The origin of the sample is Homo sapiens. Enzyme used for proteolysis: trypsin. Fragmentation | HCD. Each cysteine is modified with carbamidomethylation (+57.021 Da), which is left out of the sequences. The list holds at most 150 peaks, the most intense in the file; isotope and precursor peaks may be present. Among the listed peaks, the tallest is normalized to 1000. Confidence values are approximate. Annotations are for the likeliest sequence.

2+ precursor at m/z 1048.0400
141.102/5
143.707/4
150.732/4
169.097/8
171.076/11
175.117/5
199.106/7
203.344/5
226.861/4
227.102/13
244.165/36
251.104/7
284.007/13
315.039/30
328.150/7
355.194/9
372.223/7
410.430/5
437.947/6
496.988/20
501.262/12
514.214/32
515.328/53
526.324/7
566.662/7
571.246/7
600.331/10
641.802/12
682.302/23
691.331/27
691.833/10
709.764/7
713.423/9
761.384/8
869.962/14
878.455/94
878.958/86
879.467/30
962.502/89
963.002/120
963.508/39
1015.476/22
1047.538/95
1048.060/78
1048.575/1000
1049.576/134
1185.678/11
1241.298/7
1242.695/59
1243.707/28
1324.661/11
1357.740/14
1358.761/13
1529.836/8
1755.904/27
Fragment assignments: 244.165 is y2, 372.223 is y3, 501.262 is y4, 600.331 is y5, 713.423 is y6, 1185.678 is y10, 1242.695 is y11, 1357.740 is y12, 1529.836 is y14, 1755.904 is y16, 878.455 is y16^2, 962.502 is y18^2, 355.194 is y3-NH3, 251.104 is b2-H2O, 141.102 is internal PA-CO, 169.097 is internal PA, 199.106 is internal PE-CO, 227.102 is internal PE, 328.150 is internal PET, 514.214 is internal PETAD, 878.958 is y16^2+i, 879.467 is y16^2+2i, 963.002 is y18^2+i, 963.508 is y18^2+2i, 1243.707 is y11+i
Candidates, best first: {"[Acetyl]-EPAPETADGPYLVIVEQPK": "probable, 90%"}
Mods: acetylation on the N-terminus
Molecular formula: C95H147N21O32
Theoretical neutral mass: 2094.0521 Da
Protein: Nuclear factor NF-kappa-B p100 subunit (NFKB2, Q00653)
Protein's organism: Homo sapiens
Precursor neutral mass: 2094.065 Da